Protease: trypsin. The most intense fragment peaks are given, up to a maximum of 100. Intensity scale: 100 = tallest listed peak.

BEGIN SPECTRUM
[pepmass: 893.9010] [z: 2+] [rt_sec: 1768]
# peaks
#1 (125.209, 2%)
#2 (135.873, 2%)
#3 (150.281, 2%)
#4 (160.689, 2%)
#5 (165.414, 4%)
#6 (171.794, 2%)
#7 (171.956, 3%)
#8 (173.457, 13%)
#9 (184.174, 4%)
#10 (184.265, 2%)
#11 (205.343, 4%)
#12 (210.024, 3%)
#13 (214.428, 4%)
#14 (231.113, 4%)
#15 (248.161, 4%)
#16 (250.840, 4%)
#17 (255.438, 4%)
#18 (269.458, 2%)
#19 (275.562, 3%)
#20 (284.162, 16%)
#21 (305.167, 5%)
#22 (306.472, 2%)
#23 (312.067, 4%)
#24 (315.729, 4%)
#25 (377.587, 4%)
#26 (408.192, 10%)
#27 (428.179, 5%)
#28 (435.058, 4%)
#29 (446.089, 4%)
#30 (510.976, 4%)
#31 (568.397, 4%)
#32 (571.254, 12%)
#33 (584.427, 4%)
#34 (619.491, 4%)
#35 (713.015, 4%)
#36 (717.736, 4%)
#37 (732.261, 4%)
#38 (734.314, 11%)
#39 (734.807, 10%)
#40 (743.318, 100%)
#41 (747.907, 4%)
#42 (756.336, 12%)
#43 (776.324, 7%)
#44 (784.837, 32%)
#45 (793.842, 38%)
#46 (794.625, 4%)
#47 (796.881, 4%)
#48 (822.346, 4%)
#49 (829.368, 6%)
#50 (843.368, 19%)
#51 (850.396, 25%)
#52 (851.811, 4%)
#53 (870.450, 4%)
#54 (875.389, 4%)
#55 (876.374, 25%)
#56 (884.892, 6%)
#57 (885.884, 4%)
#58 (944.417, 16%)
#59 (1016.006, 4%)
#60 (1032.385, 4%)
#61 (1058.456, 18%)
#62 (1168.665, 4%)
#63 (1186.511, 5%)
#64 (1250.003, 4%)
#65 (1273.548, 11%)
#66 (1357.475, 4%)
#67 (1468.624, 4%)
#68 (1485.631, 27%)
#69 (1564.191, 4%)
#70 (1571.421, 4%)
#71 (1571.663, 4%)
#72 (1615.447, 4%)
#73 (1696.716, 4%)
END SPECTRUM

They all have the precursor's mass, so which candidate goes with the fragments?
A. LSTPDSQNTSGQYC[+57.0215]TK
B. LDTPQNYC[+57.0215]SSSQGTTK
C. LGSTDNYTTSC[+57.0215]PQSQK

Chosen: A (LSTPDSQNTSGQYC[+57.0215]TK). Matches (b and y ions) = 10 for A, 1 for B and 0 for C.

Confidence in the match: 99%
Ions assigned: 248.161 (y2), 284.162 (b3-H2O), 408.192 (y3), 428.179 (PDSQ internal), 571.254 (y4), 734.314 (y13-H2O²⁺), 734.807 (y13-NH3²⁺), 743.318 (y13²⁺), 756.336 (y6), 784.837 (y14-H2O²⁺), 793.842 (y14²⁺), 884.892 (parent-H2O²⁺), 1058.456 (y9), 1186.511 (y10), 1273.548 (y11), 1485.631 (y13)